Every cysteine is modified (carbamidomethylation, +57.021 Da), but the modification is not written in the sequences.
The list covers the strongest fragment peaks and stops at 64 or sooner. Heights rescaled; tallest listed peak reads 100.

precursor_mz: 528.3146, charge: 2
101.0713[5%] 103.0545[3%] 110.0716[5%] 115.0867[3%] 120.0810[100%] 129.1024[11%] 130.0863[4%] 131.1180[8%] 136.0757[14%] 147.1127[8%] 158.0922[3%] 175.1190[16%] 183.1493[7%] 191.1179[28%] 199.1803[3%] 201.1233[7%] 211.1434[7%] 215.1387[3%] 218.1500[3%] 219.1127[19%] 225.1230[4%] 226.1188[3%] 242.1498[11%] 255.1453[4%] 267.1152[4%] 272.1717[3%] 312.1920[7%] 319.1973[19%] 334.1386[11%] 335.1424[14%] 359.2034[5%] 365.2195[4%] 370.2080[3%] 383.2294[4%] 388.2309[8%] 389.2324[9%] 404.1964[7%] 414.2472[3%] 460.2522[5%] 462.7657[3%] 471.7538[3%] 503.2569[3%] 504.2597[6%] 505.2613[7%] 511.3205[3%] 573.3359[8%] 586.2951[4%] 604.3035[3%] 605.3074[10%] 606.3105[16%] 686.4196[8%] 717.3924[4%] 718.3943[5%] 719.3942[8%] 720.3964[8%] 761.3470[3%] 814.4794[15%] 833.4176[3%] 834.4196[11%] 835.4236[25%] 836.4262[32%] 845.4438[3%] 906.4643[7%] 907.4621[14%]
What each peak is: 175.12 y1 +R, 359.20 y3 +PS, 460.25 y4 +T, 573.34 y5 +L, 686.42 y6 +L, 814.48 y7 +Q, 242.15 b2 +LQ, 370.21 b3 +Q, 158.09 y1-NH3, 462.77 y8-H2O 2+, 225.12 b2-NH3, 101.07 Imm-Q
Suggested sequence: LQQLLTPSR, 90%
Modifications: none | Bond coverage: 6 of 8 | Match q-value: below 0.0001

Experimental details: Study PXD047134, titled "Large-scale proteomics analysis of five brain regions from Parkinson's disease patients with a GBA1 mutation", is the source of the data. The sample was prepared from Homo sapiens. Recorded for this sample: material: brain tissue; clinical group: idiopathic Parkinson's disease. Proteolytic enzyme: trypsin. Which instrument and fragmentation? Q Exactive HF and HCD.